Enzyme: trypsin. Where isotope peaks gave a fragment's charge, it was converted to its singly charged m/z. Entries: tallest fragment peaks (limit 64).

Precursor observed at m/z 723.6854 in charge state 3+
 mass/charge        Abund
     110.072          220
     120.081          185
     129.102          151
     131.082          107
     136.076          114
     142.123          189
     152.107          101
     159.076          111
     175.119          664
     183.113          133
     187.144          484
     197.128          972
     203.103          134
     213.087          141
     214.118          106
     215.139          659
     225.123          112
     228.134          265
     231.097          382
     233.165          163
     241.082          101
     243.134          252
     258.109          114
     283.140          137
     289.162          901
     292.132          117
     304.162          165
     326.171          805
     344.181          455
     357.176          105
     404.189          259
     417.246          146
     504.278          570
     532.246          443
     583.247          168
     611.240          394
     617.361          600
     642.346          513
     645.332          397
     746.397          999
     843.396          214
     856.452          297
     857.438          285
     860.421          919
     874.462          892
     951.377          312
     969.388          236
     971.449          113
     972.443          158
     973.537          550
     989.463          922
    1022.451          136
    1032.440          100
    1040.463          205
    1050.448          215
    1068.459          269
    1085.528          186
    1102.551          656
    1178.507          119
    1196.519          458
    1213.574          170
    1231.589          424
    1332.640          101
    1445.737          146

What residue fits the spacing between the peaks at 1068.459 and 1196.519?
The peaks are 128.060 apart, matching glutamine (Q) with residue mass 128.059.

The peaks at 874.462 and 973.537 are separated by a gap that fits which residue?
Observed difference: 99.075. Matching residue: valine (V). Residue mass: 99.068.

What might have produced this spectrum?
1. GTEDAHPSSSVQVQELSIER | very strong

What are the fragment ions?
imm. H 110.072
a_2 131.082
b_2 159.076
y_1 175.119
int. TE-CO 203.103
int. TE-H2O 213.087
int. EL-CO 215.139
int. EL-H2O 225.123
int. VQ 228.134
int. TE 231.097
int. EL 243.134
int. QE 258.109
y_2 304.162
int. VQE 357.176
y_3 417.246
y_4 504.278
a_6 583.247
b_6 611.240
y_5 617.361
y_6 746.397
y_7-H2O 856.452
y_7-NH3 857.438
y_7 874.462
b_10-H2O 951.377
b_10 969.388
y_8 973.537
b_19-NH3(2+) 989.463
a_11 1040.463
b_11-H2O 1050.448
b_11 1068.459
b_12-H2O 1178.507
b_12 1196.519